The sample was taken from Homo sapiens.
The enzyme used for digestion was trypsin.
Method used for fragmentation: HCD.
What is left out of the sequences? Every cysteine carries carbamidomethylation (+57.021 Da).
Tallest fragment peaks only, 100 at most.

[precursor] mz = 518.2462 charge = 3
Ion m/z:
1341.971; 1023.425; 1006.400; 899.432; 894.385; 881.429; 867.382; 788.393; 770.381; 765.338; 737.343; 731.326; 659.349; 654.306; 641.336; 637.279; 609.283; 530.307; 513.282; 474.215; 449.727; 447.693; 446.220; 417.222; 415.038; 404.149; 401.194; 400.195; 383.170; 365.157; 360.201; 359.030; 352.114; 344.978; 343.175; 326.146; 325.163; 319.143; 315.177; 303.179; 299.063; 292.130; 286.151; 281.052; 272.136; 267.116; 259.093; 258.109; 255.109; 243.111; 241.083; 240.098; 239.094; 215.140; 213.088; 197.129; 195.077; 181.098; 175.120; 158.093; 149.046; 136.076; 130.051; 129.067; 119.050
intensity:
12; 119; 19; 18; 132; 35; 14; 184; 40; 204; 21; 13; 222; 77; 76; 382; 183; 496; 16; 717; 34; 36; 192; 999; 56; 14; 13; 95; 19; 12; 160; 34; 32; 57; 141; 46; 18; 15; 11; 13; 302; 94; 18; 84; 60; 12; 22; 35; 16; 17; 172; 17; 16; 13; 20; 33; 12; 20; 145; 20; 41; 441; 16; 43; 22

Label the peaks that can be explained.
136.08 [immonium Y], 158.09 [y1-NH3+], 175.12 [y1+], 240.10 [int. QE-H2O], 241.08 [int. EE-H2O], 243.11 [int. GGQ], 255.11 [b2-NH3+], 258.11 [int. QE], 259.09 [int. EE], 272.14 [b2+], 286.15 [y2-NH3+], 292.13 [int. YQ], 303.18 [y2+], 315.18 [a3+], 319.14 [b5++], 325.16 [b3-H2O+], 326.15 [b3-NH3+], 343.18 [b3+], 360.20 [y3+], 383.17 [b6++], 400.20 [y4-NH3+], 417.22 [y4+], 446.22 [a4+], 447.69 [b7++], 449.73 [y8-H2O++], 474.22 [b4+], 513.28 [y5-NH3+], 530.31 [y5+], 609.28 [a5+], 637.28 [b5+], 641.34 [y6-H2O+], 659.35 [y6+], 737.34 [a6+], 765.34 [b6+], 770.38 [y7-H2O+], 788.39 [y7+], 894.39 [b7+], 899.43 [y8-NH3+], 1006.40 [b8-NH3+], 1023.43 [b8+]

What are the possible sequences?
  RDAMYQEELGGQR	0.99